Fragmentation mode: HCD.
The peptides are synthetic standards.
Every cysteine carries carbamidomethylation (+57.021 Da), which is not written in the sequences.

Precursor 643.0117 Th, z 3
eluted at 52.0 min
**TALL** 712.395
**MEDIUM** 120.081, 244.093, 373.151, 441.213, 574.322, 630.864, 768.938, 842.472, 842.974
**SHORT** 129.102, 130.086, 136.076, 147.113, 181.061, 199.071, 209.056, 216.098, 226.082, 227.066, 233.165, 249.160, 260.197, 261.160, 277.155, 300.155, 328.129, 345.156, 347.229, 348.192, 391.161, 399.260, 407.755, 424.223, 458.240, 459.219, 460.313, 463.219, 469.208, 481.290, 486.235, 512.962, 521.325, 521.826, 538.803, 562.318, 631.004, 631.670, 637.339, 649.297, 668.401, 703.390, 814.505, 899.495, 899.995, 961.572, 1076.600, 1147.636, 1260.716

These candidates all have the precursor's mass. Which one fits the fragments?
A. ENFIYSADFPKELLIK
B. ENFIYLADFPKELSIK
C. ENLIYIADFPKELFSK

B. Matches (b and y ions) = 10 for A, 20 for B and 4 for C.

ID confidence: 99%
Annotation: y12++ = 712.40, y11++ = 630.86, y13++ = 768.94, y10++ = 574.32, b3-H2O+ = 373.15, y14++ iso1 = 842.97, y14++ = 842.47, imm(F) = 120.08, b2+ = 244.09, b2-H2O+ = 226.08, b4-H2O+ = 486.24, b3+ = 391.16, internal-IY-CO = 249.16, y7+ = 814.51, internal-IY = 277.16, y10+ = 1147.64, internal-FI-CO = 233.17, y9++ = 538.80, y8++ = 481.29, y1+ = 147.11, y9+ = 1076.60, y8+ = 961.57, internal-FI = 261.16, imm(Y) = 136.08, b5-H2O+ = 649.30, precursor-NH3+++ = 637.34, y1-H2O+ = 129.10, internal-FIY = 424.22, internal-YLAD = 463.22, y15++ iso1 = 900.00, y7++ = 407.76, y4+ = 460.31, b2-NH3+ = 227.07, a2+ = 216.10, y15++ = 899.50, y12-H2O++ = 703.39, y3+ = 347.23, y11+ = 1260.72, internal-PKELSI = 668.40, y2+ = 260.20, internal-LAD = 300.16, internal-YLA = 348.19, y13+++ = 512.96, y1-NH3+ = 130.09